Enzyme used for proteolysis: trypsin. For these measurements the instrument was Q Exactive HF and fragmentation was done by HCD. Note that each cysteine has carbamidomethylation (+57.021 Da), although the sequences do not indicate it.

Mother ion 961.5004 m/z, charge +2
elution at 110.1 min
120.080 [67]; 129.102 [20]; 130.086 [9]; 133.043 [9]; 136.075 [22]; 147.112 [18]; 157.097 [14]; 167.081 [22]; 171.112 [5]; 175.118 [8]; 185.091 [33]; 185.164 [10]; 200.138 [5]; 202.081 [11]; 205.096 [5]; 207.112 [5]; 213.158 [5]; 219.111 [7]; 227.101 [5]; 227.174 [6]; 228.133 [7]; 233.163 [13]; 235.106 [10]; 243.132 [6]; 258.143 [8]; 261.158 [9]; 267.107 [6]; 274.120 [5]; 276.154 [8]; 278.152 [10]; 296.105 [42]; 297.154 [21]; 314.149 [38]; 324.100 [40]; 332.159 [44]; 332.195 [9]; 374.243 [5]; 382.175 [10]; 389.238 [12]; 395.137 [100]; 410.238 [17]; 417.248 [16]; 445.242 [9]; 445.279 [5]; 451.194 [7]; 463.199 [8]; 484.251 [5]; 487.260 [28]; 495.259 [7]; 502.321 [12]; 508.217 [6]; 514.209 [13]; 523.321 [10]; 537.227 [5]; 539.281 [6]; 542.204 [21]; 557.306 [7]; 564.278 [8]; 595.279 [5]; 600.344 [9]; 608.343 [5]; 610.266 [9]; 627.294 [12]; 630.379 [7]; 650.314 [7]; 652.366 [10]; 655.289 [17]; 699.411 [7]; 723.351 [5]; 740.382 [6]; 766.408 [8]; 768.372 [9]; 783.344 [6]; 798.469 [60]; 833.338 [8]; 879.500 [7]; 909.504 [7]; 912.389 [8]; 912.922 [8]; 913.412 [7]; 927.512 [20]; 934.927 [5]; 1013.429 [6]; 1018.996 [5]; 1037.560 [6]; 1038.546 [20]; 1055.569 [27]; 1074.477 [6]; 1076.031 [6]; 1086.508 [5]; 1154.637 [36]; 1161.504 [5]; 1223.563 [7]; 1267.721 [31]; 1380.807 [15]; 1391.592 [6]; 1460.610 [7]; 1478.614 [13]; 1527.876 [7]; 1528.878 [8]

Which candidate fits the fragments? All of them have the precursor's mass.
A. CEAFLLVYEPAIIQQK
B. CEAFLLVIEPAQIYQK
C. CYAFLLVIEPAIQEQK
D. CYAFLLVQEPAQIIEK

Final answer: D, CYAFLLVQEPAQIIEK. Matched b and y ions per candidate: 1 for A, 1 for B, 11 for C and 17 for D.

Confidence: 0.99
Annotated peaks:
120.08 imm. F
129.10 y1-H2O
130.09 y1-NH3
133.04 a1
136.08 imm. Y
147.11 y1
185.16 LV-CO internal
200.14 VQ-CO internal
207.11 YA-CO internal
213.16 LV internal
219.11 AF internal
227.10 EP internal
227.17 LL internal
228.13 VQ internal
233.16 FL-CO internal
235.11 YA internal
243.13 IE internal
258.14 y2-H2O
261.16 FL internal
276.15 y2
296.11 a2
297.15 PAQ internal
324.10 b2
332.20 AFL internal
374.24 FLL internal
382.18 YAF internal
389.24 y3
395.14 b3
410.24 PAQI internal
445.28 AFLL internal
495.26 YAFL internal
502.32 y4
514.21 a4
523.32 PAQII internal
542.20 b4
627.29 a5
630.38 y5
652.37 PAQIIE internal
655.29 b5
740.38 a6
768.37 b6
798.47 y7
909.50 y8-H2O
927.51 y8
1037.56 y9-H2O
1038.55 y9-NH3
1055.57 y9
1154.64 y10
1267.72 y11
1380.81 y12
1527.88 y13
1528.88 y13 isotope